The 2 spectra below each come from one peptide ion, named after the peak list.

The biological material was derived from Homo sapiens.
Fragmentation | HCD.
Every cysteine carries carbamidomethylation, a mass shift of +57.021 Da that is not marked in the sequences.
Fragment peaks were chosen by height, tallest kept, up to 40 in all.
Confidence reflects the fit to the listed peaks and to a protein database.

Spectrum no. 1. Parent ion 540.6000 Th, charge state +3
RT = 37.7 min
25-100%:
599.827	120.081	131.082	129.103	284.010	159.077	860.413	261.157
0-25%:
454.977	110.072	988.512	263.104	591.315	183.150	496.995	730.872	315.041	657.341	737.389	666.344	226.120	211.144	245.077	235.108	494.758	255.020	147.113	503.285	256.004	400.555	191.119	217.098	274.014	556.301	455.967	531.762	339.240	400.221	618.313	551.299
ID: SAFDPLKNQDEINK picked at isotope +1 (probable, 90%)
Backbone bonds with an ion: 10 of 13
Fragment ions: 120.081 imm F; 129.103 y1-H2O; 131.082 y2²⁺; 147.113 y1; 159.077 b2; 183.150 internal PL-CO; 211.144 internal PL; 235.108 internal FD-CO; 245.077 internal DE; 261.157 y2; 263.104 internal FD; 339.240 internal PLK; 494.758 y8²⁺; 503.285 y4; 551.299 y9²⁺; 591.315 y10-NH3²⁺; 599.827 y10²⁺; 618.313 y5; 657.341 y11²⁺; 730.872 y12²⁺; 860.413 y7; 988.512 y8

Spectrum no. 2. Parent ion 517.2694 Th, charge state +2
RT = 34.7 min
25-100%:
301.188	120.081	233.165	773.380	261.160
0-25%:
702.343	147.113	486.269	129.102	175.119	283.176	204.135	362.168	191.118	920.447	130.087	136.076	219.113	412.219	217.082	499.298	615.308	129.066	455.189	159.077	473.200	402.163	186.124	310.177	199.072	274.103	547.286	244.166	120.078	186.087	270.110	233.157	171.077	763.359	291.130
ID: LFASEGQPGK (secure, 99%)
Backbone bonds with an ion: 8 of 9
Fragment ions: 120.081 imm F; 129.102 y1-H2O; 130.087 y1-NH3; 147.113 y1; 159.077 internal AS; 186.087 internal GQ; 186.124 y2-H2O; 191.118 internal FA-CO; 199.072 internal SE-H2O; 204.135 y2; 217.082 internal SE; 219.113 internal FA; 233.165 a2; 261.160 b2; 274.103 internal SEG; 283.176 y3-H2O; 301.188 y3; 402.163 internal SEGQ; 412.219 y4-NH3; 486.269 y5; 615.308 y6; 702.343 y7; 773.380 y8; 920.447 y9